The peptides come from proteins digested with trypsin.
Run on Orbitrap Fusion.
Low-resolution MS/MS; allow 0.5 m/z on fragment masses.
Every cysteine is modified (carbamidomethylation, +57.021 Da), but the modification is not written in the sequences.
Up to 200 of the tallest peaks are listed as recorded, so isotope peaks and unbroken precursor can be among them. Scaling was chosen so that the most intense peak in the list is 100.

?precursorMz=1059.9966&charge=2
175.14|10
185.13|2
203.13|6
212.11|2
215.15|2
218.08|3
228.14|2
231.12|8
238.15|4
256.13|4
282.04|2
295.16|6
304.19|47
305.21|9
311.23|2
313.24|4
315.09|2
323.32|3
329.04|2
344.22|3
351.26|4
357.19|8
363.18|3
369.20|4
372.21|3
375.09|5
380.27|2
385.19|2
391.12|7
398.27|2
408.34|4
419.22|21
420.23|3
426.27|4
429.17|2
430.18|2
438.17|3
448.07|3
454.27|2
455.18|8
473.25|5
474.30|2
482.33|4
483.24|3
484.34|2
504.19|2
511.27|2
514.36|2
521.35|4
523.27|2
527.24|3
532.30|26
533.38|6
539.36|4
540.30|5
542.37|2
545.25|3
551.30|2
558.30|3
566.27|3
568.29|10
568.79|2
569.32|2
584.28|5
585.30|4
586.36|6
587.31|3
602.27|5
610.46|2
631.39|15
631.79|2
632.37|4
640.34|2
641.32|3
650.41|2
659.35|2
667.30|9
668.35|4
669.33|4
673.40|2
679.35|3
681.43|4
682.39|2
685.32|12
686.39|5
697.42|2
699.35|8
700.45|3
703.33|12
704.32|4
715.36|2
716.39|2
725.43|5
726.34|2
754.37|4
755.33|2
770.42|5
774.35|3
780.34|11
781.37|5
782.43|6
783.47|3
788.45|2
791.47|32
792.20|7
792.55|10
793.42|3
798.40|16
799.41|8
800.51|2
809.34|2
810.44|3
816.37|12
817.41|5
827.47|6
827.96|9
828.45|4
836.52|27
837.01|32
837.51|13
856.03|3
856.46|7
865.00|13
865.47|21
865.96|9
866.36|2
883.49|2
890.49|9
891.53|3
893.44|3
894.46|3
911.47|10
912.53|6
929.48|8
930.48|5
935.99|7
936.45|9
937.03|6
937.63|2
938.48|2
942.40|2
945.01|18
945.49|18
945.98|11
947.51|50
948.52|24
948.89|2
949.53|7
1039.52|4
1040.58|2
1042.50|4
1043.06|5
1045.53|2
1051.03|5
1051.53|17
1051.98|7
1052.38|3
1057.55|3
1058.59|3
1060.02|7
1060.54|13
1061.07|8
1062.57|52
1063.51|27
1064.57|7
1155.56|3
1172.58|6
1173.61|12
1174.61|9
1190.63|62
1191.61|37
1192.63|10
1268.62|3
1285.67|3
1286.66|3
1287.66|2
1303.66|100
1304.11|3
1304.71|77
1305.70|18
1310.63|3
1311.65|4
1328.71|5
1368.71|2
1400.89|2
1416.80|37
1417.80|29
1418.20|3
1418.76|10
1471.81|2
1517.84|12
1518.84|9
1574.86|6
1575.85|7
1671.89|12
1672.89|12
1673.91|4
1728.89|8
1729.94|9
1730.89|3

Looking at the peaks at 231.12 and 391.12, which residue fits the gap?
The gap comes to 160.00. The residue that fits is cysteine (C) with carbamidomethylation, residue mass 160.03.

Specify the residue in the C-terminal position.
The residue is arginine (R).

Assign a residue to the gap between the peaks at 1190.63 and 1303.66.
The two peaks differ by 113.03; this matches leucine or isoleucine (L/I), residue mass 113.08.

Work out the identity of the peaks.
175.14  y1+
203.13  a2+
231.12  b2+
304.19  y2+
363.18  a3+
391.12  b3+
419.22  y3+
527.24  b5-H2O+
532.30  y4+
533.38  y4+ iso1
545.25  b5+
584.28  b6-H2O+
602.27  b6+
631.39  y5+
685.32  b7-H2O+
686.39  b7-H2O+ iso1
703.33  b7+
704.32  b7+ iso1
774.35  y6-NH3+
788.45  a8+
791.47  y6+
798.40  b8-H2O+
799.41  b8-H2O+ iso1
816.37  b8+
817.41  b8+ iso1
836.52  y15++
865.00  y16++
890.49  y7+
891.53  y7+ iso1
911.47  b9-H2O+
912.53  b9-H2O+ iso1
929.48  b9+
945.01  y17++
947.51  y8+
948.52  y8+ iso1
1039.52  b10-H2O+
1045.53  y9-NH3+
1057.55  b10+
1062.57  y9+
1063.51  y9+ iso1
1155.56  b11-NH3+
1173.61  y10-NH3+
1174.61  y10-NH3+ iso1
1190.63  y10+
1191.61  y10+ iso1
1285.67  y11-H2O+
1286.66  y11-NH3+
1287.66  y11-NH3+ iso1
1303.66  y11+
1310.63  b13-H2O+
1311.65  b13-NH3+
1328.71  b13+
1416.80  y12+
1417.80  y12+ iso1
1517.84  y13+
1518.84  y13+ iso1
1574.86  y14+
1575.85  y14+ iso1
1671.89  y15+
1672.89  y15+ iso1
1728.89  y16+
1729.94  y16+ iso1

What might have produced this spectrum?
TECGPGTILQDGVCVLDER (prob. 0.99)